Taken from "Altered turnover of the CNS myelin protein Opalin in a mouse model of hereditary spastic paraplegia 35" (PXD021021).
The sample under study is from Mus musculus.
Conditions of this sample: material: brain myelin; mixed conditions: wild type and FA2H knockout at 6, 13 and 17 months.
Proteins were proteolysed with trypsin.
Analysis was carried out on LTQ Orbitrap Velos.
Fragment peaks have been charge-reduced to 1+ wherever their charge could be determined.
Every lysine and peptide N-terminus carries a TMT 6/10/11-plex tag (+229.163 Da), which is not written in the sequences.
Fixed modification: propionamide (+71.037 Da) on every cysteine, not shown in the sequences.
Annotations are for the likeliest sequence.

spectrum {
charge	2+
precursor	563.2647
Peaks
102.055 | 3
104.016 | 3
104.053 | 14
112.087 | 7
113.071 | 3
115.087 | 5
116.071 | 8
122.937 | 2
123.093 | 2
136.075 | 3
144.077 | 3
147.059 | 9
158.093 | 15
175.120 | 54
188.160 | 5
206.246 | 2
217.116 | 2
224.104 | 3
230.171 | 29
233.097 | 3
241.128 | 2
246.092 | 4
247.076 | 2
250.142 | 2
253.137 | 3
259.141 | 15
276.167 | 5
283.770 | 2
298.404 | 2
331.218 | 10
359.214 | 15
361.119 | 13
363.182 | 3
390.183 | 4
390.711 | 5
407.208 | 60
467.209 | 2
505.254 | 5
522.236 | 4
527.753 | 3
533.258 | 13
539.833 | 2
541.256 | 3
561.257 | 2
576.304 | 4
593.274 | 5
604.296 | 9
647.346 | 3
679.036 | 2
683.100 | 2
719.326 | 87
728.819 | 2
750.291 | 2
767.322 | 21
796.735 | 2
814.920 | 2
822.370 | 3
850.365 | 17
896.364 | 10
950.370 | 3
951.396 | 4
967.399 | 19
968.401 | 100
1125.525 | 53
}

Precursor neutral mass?
The m/z less the proton mass (1.00728), all multiplied by 2, is 1124.515 Da.

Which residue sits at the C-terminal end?
R, arginine.

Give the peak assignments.
175.120	y1 +R
276.167	y2 +T
407.208	y3 +M
522.236	y4 +D
593.274	y5 +A
767.322	y6 +C
359.214	b1 +E
533.258	b2 +C
604.296	b3 +A
719.326	b4 +D
850.365	b5 +M
158.093	y1-NH3
259.141	y2-NH3
390.183	y3-NH3
750.291	y6-NH3
331.218	a1
576.304	a3
822.370	a5
1125.525	precursor
233.097	int. MT
246.092	int. CA
247.076	int. DM
361.119	int. CAD
102.055	immonium E
104.053	immonium M
112.087	immonium R-NH3
230.171	whole tag

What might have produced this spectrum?
ECADMTR
Reliability: near certain, 99%
Other candidates: none

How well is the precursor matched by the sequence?
The expected m/z is 563.2651, making the error -0.8 ppm.

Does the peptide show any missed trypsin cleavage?
Missed cleavages: none.

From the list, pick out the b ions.
b1, b2, b3, b4 and b5.